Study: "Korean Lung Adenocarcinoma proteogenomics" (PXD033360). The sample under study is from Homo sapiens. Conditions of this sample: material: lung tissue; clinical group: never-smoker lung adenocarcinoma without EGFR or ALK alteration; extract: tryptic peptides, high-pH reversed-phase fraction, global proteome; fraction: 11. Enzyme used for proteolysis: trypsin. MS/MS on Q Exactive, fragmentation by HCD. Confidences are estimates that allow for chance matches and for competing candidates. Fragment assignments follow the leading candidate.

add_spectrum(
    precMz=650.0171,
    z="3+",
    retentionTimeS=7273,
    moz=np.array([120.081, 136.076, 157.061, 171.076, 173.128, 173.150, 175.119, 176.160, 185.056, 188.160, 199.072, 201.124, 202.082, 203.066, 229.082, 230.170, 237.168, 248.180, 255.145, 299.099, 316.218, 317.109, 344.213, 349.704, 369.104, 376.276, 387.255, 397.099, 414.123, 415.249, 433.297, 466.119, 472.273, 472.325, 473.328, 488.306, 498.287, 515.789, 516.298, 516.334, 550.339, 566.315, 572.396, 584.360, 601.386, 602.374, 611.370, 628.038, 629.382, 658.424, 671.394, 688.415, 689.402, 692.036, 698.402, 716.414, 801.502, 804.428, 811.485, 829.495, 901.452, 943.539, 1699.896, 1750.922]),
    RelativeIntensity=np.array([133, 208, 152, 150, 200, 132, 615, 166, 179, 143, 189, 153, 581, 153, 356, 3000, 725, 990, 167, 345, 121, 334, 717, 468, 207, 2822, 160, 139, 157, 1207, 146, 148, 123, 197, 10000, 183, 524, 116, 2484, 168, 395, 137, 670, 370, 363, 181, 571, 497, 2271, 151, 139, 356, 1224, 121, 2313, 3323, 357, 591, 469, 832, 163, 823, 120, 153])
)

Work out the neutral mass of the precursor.
Using (m/z − 1.00728) × 3, the mass is 1947.029 Da.

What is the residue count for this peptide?
Residues: 14.

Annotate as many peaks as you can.
m/z 173.128: int LS-CO
m/z 185.056: int DS-H2O
m/z 201.124: int LS
m/z 202.082: int NS
m/z 203.066: int DS
m/z 230.170: tag ion
m/z 237.168: y2^2+
m/z 299.099: int SND-H2O
m/z 316.218: a1
m/z 317.109: int SND
m/z 344.213: b1
m/z 376.276: y1
m/z 387.255: a2
m/z 415.249: b2
m/z 473.328: y2
m/z 488.306: a3
m/z 498.287: b3-H2O
m/z 516.298: b3
m/z 584.360: y3-H2O
m/z 601.386: a4
m/z 602.374: y3
m/z 611.370: b4-H2O
m/z 629.382: b4
m/z 671.394: y4-H2O
m/z 688.415: a5
m/z 689.402: y4
m/z 698.402: b5-H2O
m/z 716.414: b5
m/z 801.502: a6
m/z 804.428: y5
m/z 811.485: b6-H2O
m/z 829.495: b6
m/z 901.452: y6-NH3
m/z 943.539: b7

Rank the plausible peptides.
{"(tmt)-NATLSLNSNDSEPK(tmt)": "near certain"}